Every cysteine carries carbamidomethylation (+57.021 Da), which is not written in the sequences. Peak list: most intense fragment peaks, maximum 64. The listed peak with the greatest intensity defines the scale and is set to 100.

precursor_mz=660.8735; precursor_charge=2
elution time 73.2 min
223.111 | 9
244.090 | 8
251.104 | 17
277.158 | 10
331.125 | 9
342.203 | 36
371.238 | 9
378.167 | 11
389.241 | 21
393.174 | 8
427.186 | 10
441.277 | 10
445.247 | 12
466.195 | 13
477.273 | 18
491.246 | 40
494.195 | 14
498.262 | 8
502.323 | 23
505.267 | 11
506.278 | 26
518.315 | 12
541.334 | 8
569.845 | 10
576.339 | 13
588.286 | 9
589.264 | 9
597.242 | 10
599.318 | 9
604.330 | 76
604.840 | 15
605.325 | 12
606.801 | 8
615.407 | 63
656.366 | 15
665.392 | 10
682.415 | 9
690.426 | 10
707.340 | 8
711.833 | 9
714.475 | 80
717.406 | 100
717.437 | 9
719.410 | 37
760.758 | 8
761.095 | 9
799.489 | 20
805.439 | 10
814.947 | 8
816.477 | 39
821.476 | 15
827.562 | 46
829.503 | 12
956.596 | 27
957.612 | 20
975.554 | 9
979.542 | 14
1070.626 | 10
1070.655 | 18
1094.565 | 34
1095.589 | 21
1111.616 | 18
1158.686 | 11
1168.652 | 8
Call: LLDYVIIVGCR
Confidence in the match: 0.99
Elemental formula: C60H101N15O16S
Calculated mass: 1319.7271 Da
Precursor mass error: +4.0 ppm
Share of listed intensity explained: 24%
Bonds covered: 5 of 10
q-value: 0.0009
Precursor neutral mass: 1319.732 Da
Order not shown by the fragments: V8-R11
Assigned peaks: 342.203 [b3]; 378.167 [DYV internal]; 477.273 [a4]; 491.246 [y4]; 505.267 [b4]; 576.339 [a5]; 604.330 [b5]; 816.477 [y7]; 979.542 [y8]; 1094.565 [y9]

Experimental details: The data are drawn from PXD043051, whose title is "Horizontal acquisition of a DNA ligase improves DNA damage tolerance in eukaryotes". This sample is of Adineta vaga origin. Recorded for this sample: material: whole animal soluble protein extract. Cleavage enzyme: trypsin. What were the spectra measured on? timsTOF Pro.